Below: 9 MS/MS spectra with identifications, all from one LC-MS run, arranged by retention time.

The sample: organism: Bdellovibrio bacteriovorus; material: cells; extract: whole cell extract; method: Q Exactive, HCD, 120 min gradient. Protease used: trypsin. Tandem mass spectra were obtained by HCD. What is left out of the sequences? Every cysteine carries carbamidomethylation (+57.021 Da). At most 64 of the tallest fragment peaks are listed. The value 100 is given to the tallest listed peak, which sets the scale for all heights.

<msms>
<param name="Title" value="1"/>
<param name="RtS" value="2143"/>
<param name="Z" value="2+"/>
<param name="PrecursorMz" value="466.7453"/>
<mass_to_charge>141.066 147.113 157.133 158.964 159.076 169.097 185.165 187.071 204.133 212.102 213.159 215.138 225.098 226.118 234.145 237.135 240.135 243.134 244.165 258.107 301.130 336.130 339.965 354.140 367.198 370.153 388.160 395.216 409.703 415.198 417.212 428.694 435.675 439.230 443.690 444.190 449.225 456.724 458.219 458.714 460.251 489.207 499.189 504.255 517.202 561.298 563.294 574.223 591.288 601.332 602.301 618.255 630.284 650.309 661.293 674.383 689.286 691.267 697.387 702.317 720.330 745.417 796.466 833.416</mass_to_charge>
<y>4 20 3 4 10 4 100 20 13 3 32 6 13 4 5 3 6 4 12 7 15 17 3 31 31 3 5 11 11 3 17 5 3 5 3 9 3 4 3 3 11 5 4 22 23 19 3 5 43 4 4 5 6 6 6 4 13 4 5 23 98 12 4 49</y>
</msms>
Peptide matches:
#1 VLESHYGK | confident, 99%
Protein match: Fe-S cluster assembly protein SufD (B9G79_17375, A0A1Z3NCN2)
Identified fragments: a2 185.165, y6 720.330, y7 833.416, y5 591.288, b2 213.159, y3 367.198, ESH internal 354.140, ESHY internal 517.202, y6-H2O 702.317, y4 504.255, y1 147.113, ESH-H2O internal 336.130, y7(2+) 417.212, HY internal 301.130, SH internal 225.098, y2 204.133, LE-CO internal 215.138, SHY internal 388.160, LE internal 243.134, SHY-H2O internal 370.153

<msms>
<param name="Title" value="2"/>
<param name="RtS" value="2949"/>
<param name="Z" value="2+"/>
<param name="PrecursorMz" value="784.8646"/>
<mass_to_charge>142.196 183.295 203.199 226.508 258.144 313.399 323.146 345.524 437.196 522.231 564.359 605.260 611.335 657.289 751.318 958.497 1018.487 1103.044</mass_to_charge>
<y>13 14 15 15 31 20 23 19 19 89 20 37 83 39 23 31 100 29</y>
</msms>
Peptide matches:
#1 MPAHNPAVTQMDEK | fairly confident, 90%
Protein match: Scaffold protein Nfu/NifU N-terminal domain-containing protein (B9G79_17365, A0A1Z3NCK2)
Identified fragments: y9 1018.487, y4 522.231, y2-H2O 258.144, AHN internal 323.146, y6 751.318, b4 437.196

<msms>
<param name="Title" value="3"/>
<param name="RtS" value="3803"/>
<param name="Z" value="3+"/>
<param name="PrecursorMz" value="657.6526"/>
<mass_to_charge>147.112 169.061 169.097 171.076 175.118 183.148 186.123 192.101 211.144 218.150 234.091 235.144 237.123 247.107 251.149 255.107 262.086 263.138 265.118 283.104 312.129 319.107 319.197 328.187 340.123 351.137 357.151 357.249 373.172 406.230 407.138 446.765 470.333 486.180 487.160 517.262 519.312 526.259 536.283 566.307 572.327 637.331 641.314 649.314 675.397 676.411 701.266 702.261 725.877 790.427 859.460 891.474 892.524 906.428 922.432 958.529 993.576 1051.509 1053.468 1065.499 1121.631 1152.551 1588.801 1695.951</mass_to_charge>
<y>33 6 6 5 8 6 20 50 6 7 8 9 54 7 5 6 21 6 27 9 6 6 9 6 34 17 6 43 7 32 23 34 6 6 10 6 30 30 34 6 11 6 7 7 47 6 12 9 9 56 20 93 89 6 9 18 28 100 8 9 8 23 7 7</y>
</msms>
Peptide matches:
#1 QGGGGM[+15.9949]QSMQTPTSHLPIK | fairly confident, 90%
Protein match: Protein translocase subunit SecY (secY, A0A150WFT2)
Identified fragments: y8 892.524, y3 357.249, y8(2+) 446.765, PTSHL internal 536.283, b5-NH3 340.123, y1 147.112, y9 993.576, GGM[+15.9949] internal 262.086, b8-H2O 701.266, b6-NH3 487.160, y13-NH3(2+) 725.877, b4-NH3 283.104, y10 1121.631, y4 470.333, b2-NH3 169.061, GGGM[+15.9949] internal 319.107, b5 357.151, b6-H2O 486.180, y6-H2O 676.411

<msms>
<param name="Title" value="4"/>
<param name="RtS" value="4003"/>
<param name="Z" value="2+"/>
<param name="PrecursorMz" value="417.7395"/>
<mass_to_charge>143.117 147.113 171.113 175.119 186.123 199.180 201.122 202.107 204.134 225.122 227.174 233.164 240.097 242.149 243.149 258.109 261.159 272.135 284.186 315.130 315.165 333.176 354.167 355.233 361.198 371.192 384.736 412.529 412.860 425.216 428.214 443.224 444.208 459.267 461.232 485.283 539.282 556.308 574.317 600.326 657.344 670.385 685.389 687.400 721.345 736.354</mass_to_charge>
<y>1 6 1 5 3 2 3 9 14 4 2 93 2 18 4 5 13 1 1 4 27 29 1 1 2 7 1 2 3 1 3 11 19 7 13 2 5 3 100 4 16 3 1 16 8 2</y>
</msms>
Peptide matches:
#1 FILQEGK | confident, 99%
Identified fragments: y5 574.317, a2 233.164, y3 333.176, y3-H2O 315.165, y4-NH3 444.208, LQ internal 242.149, y6 687.400, y2 204.134, y4 461.232, b2 261.159, y4-H2O 443.224, LQE internal 371.192, y1 147.113, QE internal 258.109, b2-H2O 243.149, QEG internal 315.130, y5-H2O 556.308, y2-H2O 186.123, LQEG internal 428.214, IL-CO internal 199.180, QE-H2O internal 240.097, IL internal 227.174, ILQ internal 355.233

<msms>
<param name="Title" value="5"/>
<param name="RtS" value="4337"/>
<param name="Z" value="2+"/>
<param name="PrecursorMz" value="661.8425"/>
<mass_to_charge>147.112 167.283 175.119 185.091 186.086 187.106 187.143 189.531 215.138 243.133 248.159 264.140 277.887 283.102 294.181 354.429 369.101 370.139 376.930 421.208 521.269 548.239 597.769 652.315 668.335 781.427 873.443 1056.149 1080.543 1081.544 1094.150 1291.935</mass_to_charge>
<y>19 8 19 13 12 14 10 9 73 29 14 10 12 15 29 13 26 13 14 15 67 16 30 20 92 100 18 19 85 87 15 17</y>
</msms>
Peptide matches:
#1 IENGQLFTSGTR | fairly confident, 90%
Protein match: DUF4382 domain-containing protein (B9G79_07705, A0A1Z3N7K1)
Identified fragments: y7 781.427, y6 668.335, y10 iso1 1081.544, y10 1080.543, a2 215.138, y5 521.269, b2 243.133, y1 175.119, GQ internal 186.086

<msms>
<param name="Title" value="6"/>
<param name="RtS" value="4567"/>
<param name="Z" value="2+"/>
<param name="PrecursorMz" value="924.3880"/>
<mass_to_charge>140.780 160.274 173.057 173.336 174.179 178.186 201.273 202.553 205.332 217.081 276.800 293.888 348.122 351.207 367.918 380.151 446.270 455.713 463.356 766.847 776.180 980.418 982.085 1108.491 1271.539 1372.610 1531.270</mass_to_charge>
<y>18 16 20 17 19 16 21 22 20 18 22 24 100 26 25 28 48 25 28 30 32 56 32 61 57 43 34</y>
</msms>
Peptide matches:
#1 M[+15.9949]AEQTYQAMGCDGLTR | fairly confident, 90%
Protein match: D-alanine--D-alanine ligase (ddl, Q6MQ94)
Identified fragments: b3 348.122, y10 1108.491, y11 1271.539, y9 980.418, y4 446.270, y12 1372.610

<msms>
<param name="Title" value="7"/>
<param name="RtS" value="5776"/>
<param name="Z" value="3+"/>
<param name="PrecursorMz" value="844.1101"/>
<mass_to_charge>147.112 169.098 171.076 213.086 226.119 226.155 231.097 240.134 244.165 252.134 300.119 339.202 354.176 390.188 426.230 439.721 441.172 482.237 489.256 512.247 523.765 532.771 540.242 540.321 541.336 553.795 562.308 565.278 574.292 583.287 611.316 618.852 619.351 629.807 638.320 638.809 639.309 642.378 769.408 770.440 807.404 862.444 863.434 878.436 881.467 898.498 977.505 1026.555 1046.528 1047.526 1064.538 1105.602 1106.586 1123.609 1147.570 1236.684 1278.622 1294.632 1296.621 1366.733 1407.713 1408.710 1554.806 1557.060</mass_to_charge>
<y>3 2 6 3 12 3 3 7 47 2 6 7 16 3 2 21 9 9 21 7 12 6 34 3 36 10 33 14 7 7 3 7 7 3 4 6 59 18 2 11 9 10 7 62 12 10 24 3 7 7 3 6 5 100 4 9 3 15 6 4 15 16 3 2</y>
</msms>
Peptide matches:
#1 TDSHVVPAAVSTELPQQQTPSLPK | confident, 99%
Protein match: Uncharacterized protein (Bd2871, Q6MJB0)
Identified fragments: y10 1123.609, b9 878.436, b6 639.309, y2 244.165, y5 541.336, b5 540.242, y10(2+) 562.308, b10 977.505, b9(2+) 439.721, b10(2+) 489.256, y6 642.378, b14 iso1 1408.710, PQQ internal 354.176, b13 1294.632, b14 1407.713, PQ internal 226.119, y8-NH3 881.467, b11-H2O(2+) 523.765, y7 770.440, y8 898.498, y10-NH3(2+) 553.795, PQQQ internal 482.237, b4 441.172, y11 1236.684, b8 807.404, PQQQT internal 583.287, b11-H2O iso1 1047.526, a5 512.247, b11-H2O 1046.528, LPQ internal 339.202, y11(2+) iso1 619.351, b12-H2O(2+) 574.292, y11(2+) 618.852, PAA internal 240.134, y10-H2O 1105.602, b13-H2O(2+) 638.809, b11(2+) 532.771, y10-NH3 1106.586, b12-H2O 1147.570, y2-H2O 226.155, TE internal 231.097, y9 1026.555, y1 147.112, b11 1064.538, TE-H2O internal 213.086, a6 611.316, PA internal 169.098

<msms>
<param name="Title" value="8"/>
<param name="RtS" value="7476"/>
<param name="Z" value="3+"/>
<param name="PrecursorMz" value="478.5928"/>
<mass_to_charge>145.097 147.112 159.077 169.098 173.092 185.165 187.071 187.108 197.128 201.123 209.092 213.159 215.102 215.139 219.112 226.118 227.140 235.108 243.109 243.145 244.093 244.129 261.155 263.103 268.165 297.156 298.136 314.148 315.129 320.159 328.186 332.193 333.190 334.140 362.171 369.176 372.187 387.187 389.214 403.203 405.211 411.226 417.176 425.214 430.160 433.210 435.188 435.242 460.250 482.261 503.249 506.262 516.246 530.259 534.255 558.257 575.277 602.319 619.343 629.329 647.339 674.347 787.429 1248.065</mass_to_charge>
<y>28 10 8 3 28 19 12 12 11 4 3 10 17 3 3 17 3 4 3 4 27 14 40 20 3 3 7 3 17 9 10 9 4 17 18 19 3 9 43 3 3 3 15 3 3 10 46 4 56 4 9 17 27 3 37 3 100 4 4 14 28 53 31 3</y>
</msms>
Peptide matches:
#1 TAFDVILVDAGANK | confident, 99%
Protein match: Large ribosomal subunit protein bL12 (rplL, Q6MJ06)
Identified fragments: y6 575.277, y5 460.250, y7 674.347, b4 435.188, y4 389.214, y2 261.155, b5 534.255, y8 787.429, a2 145.097, b2 173.092, b6 647.339, b5-H2O 516.246, DAG internal 244.093, FD internal 263.103, VI-CO internal 185.165, FDV internal 362.171, a5 506.262, DAGA internal 315.129, DV internal 215.102, AFD internal 334.140, b4-H2O 417.176, y2-NH3 244.129, b6-H2O 629.329, DV-CO internal 187.108, DA internal 187.071, DVI internal 328.186, VI internal 213.159, y1 147.112, AFDV internal 433.210, y3 332.193, b3 320.159, DA-CO internal 159.077, FD-CO internal 235.108, a6 619.343, y2-H2O 243.145, AF internal 219.112, GAN internal 243.109, y4-NH3 372.187, AGAN internal 314.148

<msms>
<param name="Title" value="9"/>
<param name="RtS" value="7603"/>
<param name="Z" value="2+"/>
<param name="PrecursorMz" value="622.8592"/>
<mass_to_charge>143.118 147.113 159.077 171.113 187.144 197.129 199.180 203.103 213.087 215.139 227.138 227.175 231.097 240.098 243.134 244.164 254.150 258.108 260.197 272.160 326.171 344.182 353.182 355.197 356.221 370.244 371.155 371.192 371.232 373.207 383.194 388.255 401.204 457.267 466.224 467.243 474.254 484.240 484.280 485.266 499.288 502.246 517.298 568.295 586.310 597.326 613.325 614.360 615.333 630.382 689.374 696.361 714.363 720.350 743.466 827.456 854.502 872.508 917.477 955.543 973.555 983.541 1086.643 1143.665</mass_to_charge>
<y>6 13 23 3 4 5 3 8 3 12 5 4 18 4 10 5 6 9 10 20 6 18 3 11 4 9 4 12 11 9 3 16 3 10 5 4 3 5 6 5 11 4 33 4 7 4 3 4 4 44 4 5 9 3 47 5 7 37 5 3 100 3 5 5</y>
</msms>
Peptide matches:
#1 TGITELLEQIK | confident, 99%
Protein match: Translation initiation factor IF-2 (infB, Q6MMS6)
Identified fragments: y8 973.555, y6 743.466, y5 630.382, y7 872.508, y4 517.298, b2 159.077, b3 272.160, TE internal 231.097, ITE internal 344.182, y3 388.255, y1 147.113, LEQ internal 371.192, IT internal 215.139, b4-H2O 355.197, y3-NH3 371.232, y4-H2O 499.288, ITEL internal 457.267, y2 260.197, EL internal 243.134, b4 373.207, y3-H2O 370.244, EQ internal 258.108, TE-CO internal 203.103, y7-H2O 854.502, ITE-H2O internal 326.171, b3-H2O 254.150, GI-CO internal 143.118, IT-H2O internal 197.129, y9 1086.643, y10 1143.665, b5-H2O 484.240, a3 244.164, b5 502.246, ELL internal 356.221, b6-H2O 597.326, IT-CO internal 187.144, b6 615.333, LL internal 227.175, EQ-H2O internal 240.098, y8-H2O 955.543, TE-H2O internal 213.087, GI internal 171.113, GITE internal 401.204, LL-CO internal 199.180, LEQ-H2O internal 353.182, a5 474.254